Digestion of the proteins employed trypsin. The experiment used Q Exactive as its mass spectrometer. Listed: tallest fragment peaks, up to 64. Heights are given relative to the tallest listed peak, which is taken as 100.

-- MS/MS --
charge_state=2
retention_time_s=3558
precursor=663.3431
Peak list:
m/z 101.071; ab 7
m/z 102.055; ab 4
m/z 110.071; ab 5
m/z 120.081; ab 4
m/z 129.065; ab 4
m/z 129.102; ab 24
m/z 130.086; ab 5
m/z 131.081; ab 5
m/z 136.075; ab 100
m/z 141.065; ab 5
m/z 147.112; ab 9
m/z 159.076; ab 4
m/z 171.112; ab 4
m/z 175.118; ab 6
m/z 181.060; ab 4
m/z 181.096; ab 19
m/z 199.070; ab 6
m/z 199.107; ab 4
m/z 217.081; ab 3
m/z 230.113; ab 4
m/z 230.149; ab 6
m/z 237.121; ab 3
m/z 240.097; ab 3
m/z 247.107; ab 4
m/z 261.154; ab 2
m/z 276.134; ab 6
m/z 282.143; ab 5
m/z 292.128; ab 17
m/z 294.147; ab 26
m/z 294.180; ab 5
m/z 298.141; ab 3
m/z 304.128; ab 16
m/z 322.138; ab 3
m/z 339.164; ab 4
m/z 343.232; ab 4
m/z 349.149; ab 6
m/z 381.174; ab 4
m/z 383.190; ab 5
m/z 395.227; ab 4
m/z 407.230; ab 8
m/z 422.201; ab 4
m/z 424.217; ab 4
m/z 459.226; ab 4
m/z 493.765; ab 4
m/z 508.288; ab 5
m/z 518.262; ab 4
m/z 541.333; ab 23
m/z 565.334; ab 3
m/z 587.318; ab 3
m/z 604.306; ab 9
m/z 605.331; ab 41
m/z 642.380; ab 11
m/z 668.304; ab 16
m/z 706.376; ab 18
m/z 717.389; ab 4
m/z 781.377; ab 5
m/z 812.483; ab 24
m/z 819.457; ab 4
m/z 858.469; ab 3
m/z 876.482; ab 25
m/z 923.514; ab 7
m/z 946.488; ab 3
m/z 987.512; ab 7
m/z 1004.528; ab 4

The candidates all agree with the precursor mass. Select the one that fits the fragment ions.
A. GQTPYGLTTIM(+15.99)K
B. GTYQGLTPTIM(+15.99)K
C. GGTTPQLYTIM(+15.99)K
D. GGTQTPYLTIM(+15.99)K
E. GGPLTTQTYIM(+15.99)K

(B)
Tally of matched b and y ions: 4 for A, 9 for B, 4 for C, 4 for D and 3 for E.

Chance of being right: 0.99
Peak labels: [(101.07, "imm Q"), (129.10, "y1-H2O+"), (130.09, "y1-NH3+"), (131.08, "a2+"), (136.08, "imm Y"), (141.07, "b2-H2O+"), (147.11, "y1+"), (159.08, "b2+"), (171.11, "internal-GL"), (181.10, "internal-TP-H2O"), (199.11, "internal-TP"), (230.15, "y2-CH4SO+"), (292.13, "internal-YQ"), (294.15, "y2+"), (304.13, "b3-H2O+"), (322.14, "b3+"), (343.23, "y3-CH4SO+"), (349.15, "internal-YQG"), (407.23, "y3+"), (459.23, "internal-PTIM(+15.99)"), (493.77, "y9-H2O++"), (541.33, "y5-CH4SO+"), (587.32, "y5-H2O+"), (605.33, "y5+"), (642.38, "y6-CH4SO+"), (706.38, "y6+"), (812.48, "y8-CH4SO+"), (819.46, "y7+"), (858.47, "y8-H2O+"), (876.48, "y8+"), (987.51, "y9-NH3+")]